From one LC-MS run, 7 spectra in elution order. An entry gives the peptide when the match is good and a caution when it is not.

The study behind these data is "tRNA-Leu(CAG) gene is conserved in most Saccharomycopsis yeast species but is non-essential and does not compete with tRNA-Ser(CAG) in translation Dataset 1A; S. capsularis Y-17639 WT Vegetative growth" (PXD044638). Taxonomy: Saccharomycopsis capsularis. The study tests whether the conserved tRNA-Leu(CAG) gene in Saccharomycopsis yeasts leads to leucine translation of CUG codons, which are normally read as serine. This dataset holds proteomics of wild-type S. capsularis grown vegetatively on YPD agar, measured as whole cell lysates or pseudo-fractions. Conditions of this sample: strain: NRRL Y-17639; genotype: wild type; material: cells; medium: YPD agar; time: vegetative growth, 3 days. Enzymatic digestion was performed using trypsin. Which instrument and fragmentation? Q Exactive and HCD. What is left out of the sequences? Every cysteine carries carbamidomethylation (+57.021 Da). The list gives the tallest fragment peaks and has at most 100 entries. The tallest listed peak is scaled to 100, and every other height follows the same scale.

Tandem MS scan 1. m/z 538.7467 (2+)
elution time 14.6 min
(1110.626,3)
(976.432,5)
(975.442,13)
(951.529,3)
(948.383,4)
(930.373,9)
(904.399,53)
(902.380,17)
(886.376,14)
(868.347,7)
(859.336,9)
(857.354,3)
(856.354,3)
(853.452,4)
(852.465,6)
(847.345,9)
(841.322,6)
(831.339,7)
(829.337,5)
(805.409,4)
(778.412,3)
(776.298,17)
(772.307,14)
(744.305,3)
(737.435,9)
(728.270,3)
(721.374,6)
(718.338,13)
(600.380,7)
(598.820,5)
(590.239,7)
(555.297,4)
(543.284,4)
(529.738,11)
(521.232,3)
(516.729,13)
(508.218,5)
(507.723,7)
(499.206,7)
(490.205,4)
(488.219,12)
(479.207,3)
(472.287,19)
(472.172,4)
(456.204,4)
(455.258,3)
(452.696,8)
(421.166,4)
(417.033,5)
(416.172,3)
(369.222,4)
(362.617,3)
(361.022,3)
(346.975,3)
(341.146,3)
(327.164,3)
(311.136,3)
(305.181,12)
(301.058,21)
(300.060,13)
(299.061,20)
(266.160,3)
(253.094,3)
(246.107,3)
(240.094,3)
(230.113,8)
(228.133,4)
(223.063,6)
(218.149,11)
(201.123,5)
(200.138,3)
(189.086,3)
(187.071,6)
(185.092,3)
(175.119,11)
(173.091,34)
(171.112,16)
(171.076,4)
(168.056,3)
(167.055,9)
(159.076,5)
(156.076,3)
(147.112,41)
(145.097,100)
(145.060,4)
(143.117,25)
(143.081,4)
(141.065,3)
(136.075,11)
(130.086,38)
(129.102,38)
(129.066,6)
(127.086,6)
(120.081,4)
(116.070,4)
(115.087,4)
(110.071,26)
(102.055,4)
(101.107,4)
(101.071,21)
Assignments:
ion	m/z
y1 +K	147.11
y2 +A	218.15
y3 +S	305.18
y4 +E(na)	456.20
y6 +YV	718.34
y8 +GE	904.40
y8^2	452.70
y9 +A	975.44
y9^2	488.22
b2 +TA	173.09
b3 +G	230.11
b7	772.31
b8 +S	859.34
b9 +A	930.37
y1-18	129.10
y1-17	130.09
y2-18	200.14
y2-17	201.12
y8-18	886.38
b4-18	341.15
b8-18	841.32
a2	145.10
a9	902.38
prec-18^2	529.74
AG-28 internal	101.07
AG internal	129.07
SA-18 internal	141.07
SA internal	159.08
GE internal	187.07
AGEY internal	421.17
immonium K	101.11
immonium E	102.06
immonium Y	136.08
Peptide candidates:
  TAGEYVESAK and a sodium ion in place of a proton (+21.982 Da), position not fixed by the fragments	0.90
Protein match: Lipid-binding protein (DASC09_025820, A0AAV5QL26)

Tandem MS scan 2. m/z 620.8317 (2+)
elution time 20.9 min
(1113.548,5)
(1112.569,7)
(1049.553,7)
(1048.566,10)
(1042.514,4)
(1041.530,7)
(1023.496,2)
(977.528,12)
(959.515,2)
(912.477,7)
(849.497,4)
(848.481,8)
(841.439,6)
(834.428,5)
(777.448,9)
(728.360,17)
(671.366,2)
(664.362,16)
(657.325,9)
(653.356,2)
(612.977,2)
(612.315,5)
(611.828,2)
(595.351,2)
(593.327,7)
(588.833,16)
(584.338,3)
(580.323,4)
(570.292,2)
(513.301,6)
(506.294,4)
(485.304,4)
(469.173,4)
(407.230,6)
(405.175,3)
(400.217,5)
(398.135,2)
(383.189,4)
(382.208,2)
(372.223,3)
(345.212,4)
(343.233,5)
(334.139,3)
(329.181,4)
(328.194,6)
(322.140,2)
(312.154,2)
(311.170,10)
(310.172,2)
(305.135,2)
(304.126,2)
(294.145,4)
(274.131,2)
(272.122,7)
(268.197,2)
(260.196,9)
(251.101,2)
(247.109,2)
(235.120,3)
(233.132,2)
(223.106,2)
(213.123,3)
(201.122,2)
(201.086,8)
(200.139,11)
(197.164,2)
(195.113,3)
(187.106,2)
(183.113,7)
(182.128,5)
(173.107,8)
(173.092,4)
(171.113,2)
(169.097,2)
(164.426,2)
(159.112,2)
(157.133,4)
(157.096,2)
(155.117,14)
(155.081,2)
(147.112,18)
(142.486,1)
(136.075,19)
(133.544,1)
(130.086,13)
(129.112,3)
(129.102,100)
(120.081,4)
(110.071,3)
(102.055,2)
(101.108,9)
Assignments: no assignments
Peptide candidates: unidentified

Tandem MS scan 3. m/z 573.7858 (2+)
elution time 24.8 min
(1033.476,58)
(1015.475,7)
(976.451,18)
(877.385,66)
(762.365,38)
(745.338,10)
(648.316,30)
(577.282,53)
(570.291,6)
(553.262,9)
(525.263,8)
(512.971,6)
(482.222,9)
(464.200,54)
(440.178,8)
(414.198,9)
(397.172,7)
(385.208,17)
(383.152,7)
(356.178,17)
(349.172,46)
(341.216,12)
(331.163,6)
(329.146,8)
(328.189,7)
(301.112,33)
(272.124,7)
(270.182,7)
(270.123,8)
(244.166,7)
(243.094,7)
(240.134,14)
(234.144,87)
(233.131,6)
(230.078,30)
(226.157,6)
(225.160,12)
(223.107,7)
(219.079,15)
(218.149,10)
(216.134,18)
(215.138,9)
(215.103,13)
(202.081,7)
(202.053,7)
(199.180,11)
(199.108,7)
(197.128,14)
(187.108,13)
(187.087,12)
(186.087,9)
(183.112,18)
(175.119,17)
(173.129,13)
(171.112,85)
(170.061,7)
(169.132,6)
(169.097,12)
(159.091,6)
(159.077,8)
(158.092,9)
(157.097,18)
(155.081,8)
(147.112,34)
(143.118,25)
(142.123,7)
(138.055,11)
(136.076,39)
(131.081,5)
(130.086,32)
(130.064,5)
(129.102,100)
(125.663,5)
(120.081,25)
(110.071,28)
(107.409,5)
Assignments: no assignments
Peptide candidates: unknown

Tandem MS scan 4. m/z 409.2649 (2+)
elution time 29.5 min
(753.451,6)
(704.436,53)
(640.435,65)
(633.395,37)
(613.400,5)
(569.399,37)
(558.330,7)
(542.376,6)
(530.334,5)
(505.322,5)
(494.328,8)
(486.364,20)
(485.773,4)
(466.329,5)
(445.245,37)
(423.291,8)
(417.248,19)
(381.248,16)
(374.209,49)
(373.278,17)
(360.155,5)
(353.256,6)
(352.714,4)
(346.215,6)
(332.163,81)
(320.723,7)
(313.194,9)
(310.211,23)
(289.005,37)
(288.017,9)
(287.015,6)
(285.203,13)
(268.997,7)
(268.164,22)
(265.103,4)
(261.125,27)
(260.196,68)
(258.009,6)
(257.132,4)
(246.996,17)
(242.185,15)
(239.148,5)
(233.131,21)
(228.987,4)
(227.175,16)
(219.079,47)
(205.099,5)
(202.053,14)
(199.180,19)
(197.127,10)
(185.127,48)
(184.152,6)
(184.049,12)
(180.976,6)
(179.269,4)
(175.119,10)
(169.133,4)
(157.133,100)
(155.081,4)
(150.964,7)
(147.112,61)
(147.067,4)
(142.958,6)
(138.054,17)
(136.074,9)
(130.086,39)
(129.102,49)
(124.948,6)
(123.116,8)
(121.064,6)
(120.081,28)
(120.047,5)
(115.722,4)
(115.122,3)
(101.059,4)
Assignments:
ion	m/z
y1 +K	147.11
y2 +L	260.20
y3 +I	373.28
y4 +L	486.36
b3 +(+26)-FAS	332.16
b4 +L	445.25
b5 +I	558.33
y1-18	129.10
y1-17	130.09
y2-18	242.19
a4	417.25
a5	530.33
immonium F	120.08
Peptide candidates:
  (+26)-FASLILK	0.90
Monoisotopic mass: 816.5109 Da; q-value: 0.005; Protein match: Nup192 protein (DASC09_001470, A0AAV5QDV1)

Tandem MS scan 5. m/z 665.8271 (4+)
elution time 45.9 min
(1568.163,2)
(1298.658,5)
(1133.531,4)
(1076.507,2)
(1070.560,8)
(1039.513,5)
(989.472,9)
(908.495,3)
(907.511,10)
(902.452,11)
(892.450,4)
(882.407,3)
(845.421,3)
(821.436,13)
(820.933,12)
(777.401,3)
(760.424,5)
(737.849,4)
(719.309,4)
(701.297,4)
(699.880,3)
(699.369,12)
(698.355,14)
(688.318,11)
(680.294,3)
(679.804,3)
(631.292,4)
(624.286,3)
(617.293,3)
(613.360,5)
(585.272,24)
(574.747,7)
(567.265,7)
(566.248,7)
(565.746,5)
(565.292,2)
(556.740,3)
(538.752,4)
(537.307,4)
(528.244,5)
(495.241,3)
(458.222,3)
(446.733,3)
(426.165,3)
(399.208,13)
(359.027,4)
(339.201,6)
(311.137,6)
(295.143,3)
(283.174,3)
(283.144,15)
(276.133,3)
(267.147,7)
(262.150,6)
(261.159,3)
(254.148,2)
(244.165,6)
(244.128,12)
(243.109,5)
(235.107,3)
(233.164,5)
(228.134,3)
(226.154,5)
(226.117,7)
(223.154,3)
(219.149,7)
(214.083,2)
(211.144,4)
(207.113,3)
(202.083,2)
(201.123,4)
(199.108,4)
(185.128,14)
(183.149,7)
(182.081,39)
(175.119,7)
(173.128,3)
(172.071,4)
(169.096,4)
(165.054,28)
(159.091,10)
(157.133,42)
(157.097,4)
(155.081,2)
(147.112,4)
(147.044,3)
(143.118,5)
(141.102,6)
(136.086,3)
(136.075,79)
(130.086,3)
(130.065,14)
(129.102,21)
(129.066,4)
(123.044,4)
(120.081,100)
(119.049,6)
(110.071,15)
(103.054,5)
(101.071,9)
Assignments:
ion	m/z
y1 +R	175.12
y2 +S	262.15
y3 +H	399.21
y4 +E	528.24
y5 +G	585.27
y6 +L	698.36
y7 +F	845.42
y8 +G	902.45
y9 +S	989.47
y9^2	495.24
b2 +YF	311.14
b3 +D	426.17
b7	892.45
b7^2	446.73
b8 +F	1039.51
y5-18	567.27
a2	283.14
PLQ internal	339.20
immonium Q	101.07
immonium H	110.07
immonium F	120.08
immonium Y	136.08
Peptide candidates:
  YFDKPLQFFVAAN(deam)GASGFLGEHSR isolated at M+1	0.85
  something unlisted	0.15
Formula: C124H175N31O35; Monoisotopic mass: 2658.2867 Da; Protein match: Carnitine O-acetyltransferase, mitochondrial (DASC09_040790, A0AAV5QPY3)

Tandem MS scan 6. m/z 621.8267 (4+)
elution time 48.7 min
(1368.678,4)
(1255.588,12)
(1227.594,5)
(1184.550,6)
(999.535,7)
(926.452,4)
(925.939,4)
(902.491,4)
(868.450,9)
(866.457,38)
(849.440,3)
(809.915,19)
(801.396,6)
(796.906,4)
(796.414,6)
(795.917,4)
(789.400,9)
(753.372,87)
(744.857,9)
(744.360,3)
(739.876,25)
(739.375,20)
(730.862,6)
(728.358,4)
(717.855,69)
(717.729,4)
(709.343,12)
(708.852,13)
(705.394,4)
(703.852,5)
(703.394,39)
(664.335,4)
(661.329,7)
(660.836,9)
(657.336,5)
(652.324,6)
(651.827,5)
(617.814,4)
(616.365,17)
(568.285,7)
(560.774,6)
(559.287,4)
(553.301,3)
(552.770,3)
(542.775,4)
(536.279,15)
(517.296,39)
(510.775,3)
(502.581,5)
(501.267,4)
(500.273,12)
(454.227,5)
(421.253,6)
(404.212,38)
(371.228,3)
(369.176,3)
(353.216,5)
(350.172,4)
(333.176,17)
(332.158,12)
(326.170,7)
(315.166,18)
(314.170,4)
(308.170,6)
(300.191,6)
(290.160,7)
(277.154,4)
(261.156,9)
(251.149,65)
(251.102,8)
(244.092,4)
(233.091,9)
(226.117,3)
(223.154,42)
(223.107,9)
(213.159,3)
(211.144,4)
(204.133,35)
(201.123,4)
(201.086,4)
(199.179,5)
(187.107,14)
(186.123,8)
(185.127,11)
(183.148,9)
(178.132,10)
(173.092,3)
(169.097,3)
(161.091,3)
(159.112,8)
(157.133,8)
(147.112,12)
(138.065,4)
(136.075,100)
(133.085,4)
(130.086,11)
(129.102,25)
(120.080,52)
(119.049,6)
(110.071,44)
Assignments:
ion	m/z
y1 +K	147.11
y2 +G	204.13
y3 +E	333.18
y4 +A	404.21
y5 +I	517.30
y6 +V	616.37
y21^4	559.29
b2 +HL	251.15
b3 +G	308.17
b4 +L	421.25
b13^2	703.85
b14^2 +A	739.38
y1-18	129.10
y1-17	130.09
y2-18	186.12
y2-17	187.11
y3-18	315.17
y5-17	500.27
b3-18	290.16
b6-18	661.33
b14-17^2	730.86
a2	223.15
IA-28 internal	157.13
AE-28 internal	173.09
IA internal	185.13
AE internal	201.09
IS internal	201.12
VI internal	213.16
EN internal	244.09
IAE internal	314.17
immonium H	110.07
immonium Y	136.08
b14^2 M+1	739.88
Peptide candidates:
  HLGLQ(deam)ENADRISAAVYEVIAEGK	0.55
  HLGLQEN(deam)ADRISAAVYEVIAEGK	0.40
The fragments leave the site open.
Protein match: Isocitrate dehydrogenase [NAD] subunit 1, mitochondrial (DASC09_048570, A0AAV5QSH8)

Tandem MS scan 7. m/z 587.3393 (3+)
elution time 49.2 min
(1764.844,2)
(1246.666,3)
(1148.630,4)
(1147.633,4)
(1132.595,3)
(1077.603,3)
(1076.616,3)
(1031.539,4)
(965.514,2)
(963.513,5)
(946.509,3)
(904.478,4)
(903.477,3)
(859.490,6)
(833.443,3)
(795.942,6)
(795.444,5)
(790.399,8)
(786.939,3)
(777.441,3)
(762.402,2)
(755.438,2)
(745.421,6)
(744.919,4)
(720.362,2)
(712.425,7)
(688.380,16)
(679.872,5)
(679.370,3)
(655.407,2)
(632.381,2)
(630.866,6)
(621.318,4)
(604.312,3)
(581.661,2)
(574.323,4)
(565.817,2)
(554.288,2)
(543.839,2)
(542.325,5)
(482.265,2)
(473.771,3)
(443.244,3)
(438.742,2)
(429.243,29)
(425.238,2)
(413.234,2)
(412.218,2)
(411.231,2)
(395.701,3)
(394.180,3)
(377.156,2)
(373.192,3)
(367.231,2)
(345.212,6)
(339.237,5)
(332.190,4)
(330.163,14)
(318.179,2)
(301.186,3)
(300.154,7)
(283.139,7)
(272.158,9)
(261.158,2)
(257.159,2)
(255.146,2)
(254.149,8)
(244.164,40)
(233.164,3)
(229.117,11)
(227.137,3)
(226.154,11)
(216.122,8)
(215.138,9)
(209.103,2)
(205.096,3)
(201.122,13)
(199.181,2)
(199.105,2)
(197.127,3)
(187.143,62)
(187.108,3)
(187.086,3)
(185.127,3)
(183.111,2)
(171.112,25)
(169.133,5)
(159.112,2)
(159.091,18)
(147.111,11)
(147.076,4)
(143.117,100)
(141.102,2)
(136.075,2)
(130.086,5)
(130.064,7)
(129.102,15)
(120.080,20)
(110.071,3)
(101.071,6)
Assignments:
ion	m/z
y1 +K	147.11
y2 +P	244.16
y3 +T	345.21
y6 +K(me)FE(me)	777.44
y7 +W	963.51
y7^2	482.27
y8 +L	1076.62
y9 +A	1147.63
y9^2	574.32
y10^2 +I	630.87
y11^2 +D	688.38
y12^2 +I	744.92
y13^2 +T	795.44
b2 +GI	171.11
b3 +T	272.16
y1-18	129.10
y1-17	130.09
y2-18	226.15
y2-17	227.14
y7-17	946.51
y9-17^2	565.82
y11-18^2	679.37
y11-17^2	679.87
y13-17^2	786.94
b3-18	254.15
b4-18	367.23
a2	143.12
prec-17^3	581.66
IA internal	185.13
IT-28 internal	187.14
IT-18 internal	197.13
TP internal	199.11
ID-28 internal	201.12
IT internal	215.14
ID internal	229.12
DIA internal	300.15
TID internal	330.16
IDIA internal	413.23
ITID internal	443.24
immonium F	120.08
immonium W	159.09
y12^2 M+1	745.42
y13^2 M+1	795.94
y9 M+1	1148.63
Peptide candidates:
  GITIDIALWK(me)FE(me)TPK	0.85
  something unlisted	0.15
Formula: C85H134N18O22; Monoisotopic mass: 1758.9920 Da; Protein match: Elongation factor 1-alpha (DASC09_009800, A0AAV5QFD5)